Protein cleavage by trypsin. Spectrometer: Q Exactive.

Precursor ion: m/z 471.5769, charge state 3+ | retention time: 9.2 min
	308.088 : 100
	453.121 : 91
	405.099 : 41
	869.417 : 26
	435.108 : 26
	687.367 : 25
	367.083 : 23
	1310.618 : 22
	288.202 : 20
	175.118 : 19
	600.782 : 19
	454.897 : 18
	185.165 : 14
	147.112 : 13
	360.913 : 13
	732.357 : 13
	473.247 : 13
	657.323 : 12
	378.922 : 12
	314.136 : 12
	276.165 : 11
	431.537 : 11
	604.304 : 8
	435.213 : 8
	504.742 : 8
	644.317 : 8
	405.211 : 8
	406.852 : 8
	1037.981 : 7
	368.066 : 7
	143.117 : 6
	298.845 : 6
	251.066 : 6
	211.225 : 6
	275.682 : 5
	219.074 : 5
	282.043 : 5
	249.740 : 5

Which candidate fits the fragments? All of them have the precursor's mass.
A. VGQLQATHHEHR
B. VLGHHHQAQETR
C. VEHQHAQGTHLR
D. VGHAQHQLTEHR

Best fit: B
Matched b and y ions by option: 2 for A, 9 for B, 3 for C and 2 for D.

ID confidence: 99%
Fragment assignments: 869.417 (y7); 175.118 (y1); 600.782 (y10++); 185.165 (a2); 732.357 (y6); 657.323 (y11++); 276.165 (y2); 604.304 (y5); 435.213 (y7++); 405.211 (y3)